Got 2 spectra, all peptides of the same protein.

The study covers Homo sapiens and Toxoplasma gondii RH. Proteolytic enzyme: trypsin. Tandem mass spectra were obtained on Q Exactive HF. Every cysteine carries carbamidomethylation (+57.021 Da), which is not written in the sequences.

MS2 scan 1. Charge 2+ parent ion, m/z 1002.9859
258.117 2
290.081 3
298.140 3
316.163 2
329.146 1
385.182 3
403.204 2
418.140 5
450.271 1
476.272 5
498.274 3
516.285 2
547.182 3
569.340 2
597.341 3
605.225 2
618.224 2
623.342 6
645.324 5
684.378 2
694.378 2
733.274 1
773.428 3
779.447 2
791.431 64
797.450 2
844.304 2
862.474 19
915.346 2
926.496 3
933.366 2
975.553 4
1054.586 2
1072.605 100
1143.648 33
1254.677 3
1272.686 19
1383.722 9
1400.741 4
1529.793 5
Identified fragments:
476.272	y4
623.342	y5 +F
694.378	y6 +A
791.431	y7 +P
862.474	y8 +A
975.553	y9 +L
1072.605	y10 +P
1143.648	y11 +A
1272.686	y12 +E
1400.741	y13 +Q
1529.793	y14 +E
605.225	b5
933.366	b8 +QEA
773.428	y7-H2O
1054.586	y10-H2O
1254.677	y12-H2O
1383.722	y13-NH3
298.140	b3-H2O
915.346	b8-H2O
290.081	CE internal
316.163	PAF internal
329.146	QEA internal
418.140	CEQ internal
450.271	PLAPA internal
516.285	PAFSI internal
547.182	CEQE internal
597.341	PLAPAF internal
645.324	PAFSIE internal
Rank 1: DSLCEQEAPLAPAFSIEK [99%]

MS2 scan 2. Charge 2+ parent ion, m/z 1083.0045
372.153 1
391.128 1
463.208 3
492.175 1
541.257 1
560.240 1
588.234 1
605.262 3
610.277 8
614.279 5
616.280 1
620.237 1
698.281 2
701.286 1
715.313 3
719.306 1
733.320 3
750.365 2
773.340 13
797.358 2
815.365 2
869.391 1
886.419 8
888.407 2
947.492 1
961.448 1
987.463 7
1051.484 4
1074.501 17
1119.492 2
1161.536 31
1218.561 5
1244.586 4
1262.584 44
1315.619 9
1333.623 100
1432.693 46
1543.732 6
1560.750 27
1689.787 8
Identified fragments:
463.208	y3 +QCR
610.277	y4 +F
773.340	y5 +Y
886.419	y6 +L
1074.501	y8 +ST
1161.536	y9 +S
1262.584	y10 +T
1333.623	y11 +A
1432.693	y12 +V
1560.750	y13 +Q
1689.787	y14 +E
605.262	b5
733.320	b6 +Q
869.391	y6-NH3
1315.619	y11-H2O
1543.732	y13-NH3
588.234	b5-NH3
715.313	b6-H2O
815.365	b7-NH3
372.153	NEQ internal
391.128	M[Oxidation]NE internal
492.175	TM[Oxidation]NE internal
Rank 1: LTM[Oxidation]NEQVATSSTLYFQCR [99%]

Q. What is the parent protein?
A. SAG-related sequence protein SRS48Q (TGVEG_442290, V4Z6T0, Toxoplasma gondii).

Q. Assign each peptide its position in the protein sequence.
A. DSLCEQEAPLAPAFSIEK (90-107), LTMNEQVATSSTLYFQCR (135-152).

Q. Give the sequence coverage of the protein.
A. Covered residues: 36/208 (17%).